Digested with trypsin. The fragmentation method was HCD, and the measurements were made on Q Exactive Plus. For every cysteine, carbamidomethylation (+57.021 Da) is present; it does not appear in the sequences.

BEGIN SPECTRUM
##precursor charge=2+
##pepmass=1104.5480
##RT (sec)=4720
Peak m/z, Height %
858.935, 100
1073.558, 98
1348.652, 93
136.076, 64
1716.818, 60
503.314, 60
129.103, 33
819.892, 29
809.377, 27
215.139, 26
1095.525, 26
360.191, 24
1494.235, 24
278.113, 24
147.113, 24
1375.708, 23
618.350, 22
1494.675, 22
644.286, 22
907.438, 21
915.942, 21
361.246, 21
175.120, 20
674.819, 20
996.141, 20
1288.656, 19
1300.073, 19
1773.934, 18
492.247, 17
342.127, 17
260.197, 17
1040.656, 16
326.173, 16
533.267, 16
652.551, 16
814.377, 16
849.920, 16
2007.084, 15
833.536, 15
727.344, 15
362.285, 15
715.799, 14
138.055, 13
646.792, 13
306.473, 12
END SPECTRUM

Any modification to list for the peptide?
None.

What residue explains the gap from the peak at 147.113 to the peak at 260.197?
It works out to 113.084, which fits leucine or isoleucine (L/I) (residue mass 113.084).

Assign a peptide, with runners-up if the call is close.
1. LTYNPDESSKPNMIDAATLK	99%

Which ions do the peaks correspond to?
- 129.103: y1-H2O
- 136.076: imm. Y
- 147.113: y1
- 215.139: b2
- 260.197: y2
- 278.113: int(YN)
- 342.127: int(PDE)
- 360.191: b3-H2O
- 361.246: y3
- 492.247: b4
- 503.314: y5
- 618.350: y6
- 644.286: int(PDESSK)
- 849.920: y16-H2O²⁺
- 858.935: y16²⁺
- 907.438: y17-NH3²⁺
- 915.942: y17²⁺
- 1073.558: y10
- 1095.525: prec-H2O²⁺
- 1375.708: y13
- 1716.818: y16

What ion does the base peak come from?
The annotation at m/z 858.935 is y16²⁺, which stands for the last 16 residues (PDESSKPNMIDAATLK), charge 2+.